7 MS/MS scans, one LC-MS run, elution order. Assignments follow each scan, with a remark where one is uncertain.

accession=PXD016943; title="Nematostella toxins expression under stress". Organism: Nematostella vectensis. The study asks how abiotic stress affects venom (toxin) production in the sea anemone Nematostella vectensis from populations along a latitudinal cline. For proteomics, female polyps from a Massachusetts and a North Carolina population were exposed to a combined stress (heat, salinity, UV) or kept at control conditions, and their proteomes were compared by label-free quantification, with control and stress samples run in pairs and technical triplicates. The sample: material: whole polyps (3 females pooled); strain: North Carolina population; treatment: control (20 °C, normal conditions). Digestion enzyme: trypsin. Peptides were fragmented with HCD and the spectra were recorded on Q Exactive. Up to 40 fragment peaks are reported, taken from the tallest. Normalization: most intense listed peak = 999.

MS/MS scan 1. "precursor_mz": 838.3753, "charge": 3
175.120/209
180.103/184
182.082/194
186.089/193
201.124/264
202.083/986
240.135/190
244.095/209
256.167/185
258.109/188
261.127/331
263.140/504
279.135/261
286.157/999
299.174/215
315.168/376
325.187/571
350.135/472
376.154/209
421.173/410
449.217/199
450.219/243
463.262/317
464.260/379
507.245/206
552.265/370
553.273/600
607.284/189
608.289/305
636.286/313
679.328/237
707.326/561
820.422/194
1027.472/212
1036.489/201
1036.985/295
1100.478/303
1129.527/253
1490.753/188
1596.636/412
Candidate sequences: {"SNIM[+15.9949]LDVKPWDDETDMAEMEK": "35%", "SNIMLDVKPWDDETDM[+15.9949]AEMEK": "20%"}
Labelled peaks for the leading candidate:
  607.284 y5
  1596.636 y13
  202.083 b2
  315.168 b3
  707.326 b12-NH3^2

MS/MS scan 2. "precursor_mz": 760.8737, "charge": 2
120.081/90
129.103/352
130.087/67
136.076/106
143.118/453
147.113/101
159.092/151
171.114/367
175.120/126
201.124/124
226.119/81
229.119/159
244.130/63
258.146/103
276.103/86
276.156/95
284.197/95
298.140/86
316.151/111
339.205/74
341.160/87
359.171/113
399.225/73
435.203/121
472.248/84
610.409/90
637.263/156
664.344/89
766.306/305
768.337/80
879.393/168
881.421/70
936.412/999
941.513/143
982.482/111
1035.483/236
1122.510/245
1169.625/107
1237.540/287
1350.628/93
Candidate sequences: {"GILDSVGIESDMER": "99%"}
Precursor error: +9.2 ppm
Taxon: Nematostella vectensis
Labelled peaks:
  175.120 y1
  435.203 y3
  637.263 y5
  766.306 y6
  879.393 y7
  936.412 y8
  1035.483 y9
  1122.510 y10
  1237.540 y11
  1350.628 y12
  171.114 b2
  284.197 b3
  399.225 b4
  143.118 a2
  201.124 internal LD-CO
  226.119 internal SVG-H2O
  229.119 internal LD
  244.130 internal SVG
  298.140 internal LDS-H2O
  316.151 internal LDS

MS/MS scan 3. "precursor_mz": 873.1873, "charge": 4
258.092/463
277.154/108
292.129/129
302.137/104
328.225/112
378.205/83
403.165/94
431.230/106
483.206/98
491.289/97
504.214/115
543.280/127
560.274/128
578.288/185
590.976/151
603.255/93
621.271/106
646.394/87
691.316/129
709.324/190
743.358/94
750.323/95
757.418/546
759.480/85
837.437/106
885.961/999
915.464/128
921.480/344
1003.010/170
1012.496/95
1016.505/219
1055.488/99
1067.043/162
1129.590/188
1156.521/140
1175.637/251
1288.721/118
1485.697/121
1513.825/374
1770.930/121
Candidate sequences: {"TLLDGDKGPNTGGMGAYAPC[+57.0215]PQISDDVLETIKR": "90%"}
Precursor error: +8.2 ppm
Taxon: Nematostella vectensis
Labelled peaks:
  646.394 y5
  759.480 y6
  1175.637 y10
  1288.721 y11
  1513.825 y13
  757.418 y13^2
  837.437 y14^2
  1770.930 y15
  885.961 y15^2
  590.976 y15^3
  921.480 y16^2
  1003.010 y17^2
  1067.043 y19^2
  1016.505 y29^3
  328.225 b3
  1485.697 b16
  743.358 b16^2
  258.092 internal PC[+57.0215]
  292.129 internal GAY
  483.206 internal PC[+57.0215]PQ

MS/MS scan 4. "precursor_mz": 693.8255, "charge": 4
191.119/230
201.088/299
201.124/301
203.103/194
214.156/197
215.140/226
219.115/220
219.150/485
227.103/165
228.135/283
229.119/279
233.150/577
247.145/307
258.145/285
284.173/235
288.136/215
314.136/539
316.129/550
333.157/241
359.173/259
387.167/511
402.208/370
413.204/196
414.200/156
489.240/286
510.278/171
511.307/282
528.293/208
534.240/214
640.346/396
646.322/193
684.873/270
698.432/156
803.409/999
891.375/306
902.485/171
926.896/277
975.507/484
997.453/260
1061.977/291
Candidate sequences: {"QGFAFVEFDDARDADDAVYELNHK": "90%"}
Precursor error: +9.6 ppm
Taxon: Nematostella vectensis
Labelled peaks:
  284.173 y2
  511.307 y4
  640.346 y5
  803.409 y6
  402.208 y6^2
  902.485 y7
  997.453 y17^2
  1061.977 y18^2
  333.157 b3
  316.129 b3-NH3
  387.167 b4-NH3
  534.240 b5-NH3
  891.375 b16-H2O^2
  926.896 b17-H2O^2
  191.119 internal FA-CO
  201.124 internal VE-CO
  219.115 internal FA
  219.150 internal FV-CO
  228.135 internal LN
  229.119 internal VE
  247.145 internal FV

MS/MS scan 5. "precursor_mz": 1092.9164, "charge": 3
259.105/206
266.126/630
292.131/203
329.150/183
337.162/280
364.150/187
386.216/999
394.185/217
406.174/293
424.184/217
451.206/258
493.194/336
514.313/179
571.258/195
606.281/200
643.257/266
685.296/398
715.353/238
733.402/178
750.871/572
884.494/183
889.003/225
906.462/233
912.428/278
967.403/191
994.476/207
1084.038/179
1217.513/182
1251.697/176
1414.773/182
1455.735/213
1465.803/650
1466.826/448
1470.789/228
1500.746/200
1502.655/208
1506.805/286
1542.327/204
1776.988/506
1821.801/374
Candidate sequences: {"GHAAGGPFDAIHVGAAAPTLPEELLEQLKPGGR": "90%"}
Precursor error: +6.8 ppm
Taxon: Nematostella vectensis
Labelled peaks:
  386.216 y4
  514.313 y5
  884.494 y8
  1465.803 y13
  733.402 y13^2
  1776.988 y16
  889.003 y16^2
  1470.789 y29^2
  266.126 b3
  337.162 b4
  394.185 b5
  451.206 b6
  994.476 b11
  715.353 b16^2
  1500.746 b17
  750.871 b17^2
  906.462 b20^2
  1084.038 b23^2

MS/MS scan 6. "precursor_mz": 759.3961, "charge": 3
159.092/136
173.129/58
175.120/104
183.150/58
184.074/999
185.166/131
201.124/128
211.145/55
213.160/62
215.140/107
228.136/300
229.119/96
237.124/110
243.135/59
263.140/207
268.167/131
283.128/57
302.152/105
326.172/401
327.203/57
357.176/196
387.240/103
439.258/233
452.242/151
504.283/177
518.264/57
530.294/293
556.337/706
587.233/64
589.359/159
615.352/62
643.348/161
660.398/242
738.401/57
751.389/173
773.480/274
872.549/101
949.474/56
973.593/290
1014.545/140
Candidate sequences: {"VQDDEVGDGTTSVTVLASELLK": "90%"}
Precursor error: +10.3 ppm
Taxon: Nematostella vectensis
Labelled peaks:
  589.359 y5
  660.398 y6
  773.480 y7
  387.240 y7^2
  872.549 y8
  973.593 y9
  228.136 b2
  587.233 b5

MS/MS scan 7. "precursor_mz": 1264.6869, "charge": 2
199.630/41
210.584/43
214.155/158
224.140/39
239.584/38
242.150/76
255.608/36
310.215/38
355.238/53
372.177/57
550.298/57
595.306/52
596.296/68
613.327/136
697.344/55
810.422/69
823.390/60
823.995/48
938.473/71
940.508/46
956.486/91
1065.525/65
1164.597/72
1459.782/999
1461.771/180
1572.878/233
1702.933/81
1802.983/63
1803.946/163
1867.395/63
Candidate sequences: {"QIIEELTELPVVVELASDFLDR": "90%"}
Precursor error: +6.8 ppm
Taxon: Nematostella vectensis
Labelled peaks:
  550.298 y4
  823.390 y7
  1065.525 y9
  1164.597 y10
  1459.782 y13
  1572.878 y14
  1802.983 y16
  242.150 b2
  355.238 b3
  613.327 b5
  956.486 b8
  224.140 b2-H2O
  595.306 b5-H2O
  596.296 b5-NH3
  810.422 b7-NH3
  938.473 b8-H2O
  214.155 a2
  310.215 internal LPV
  372.177 internal IEE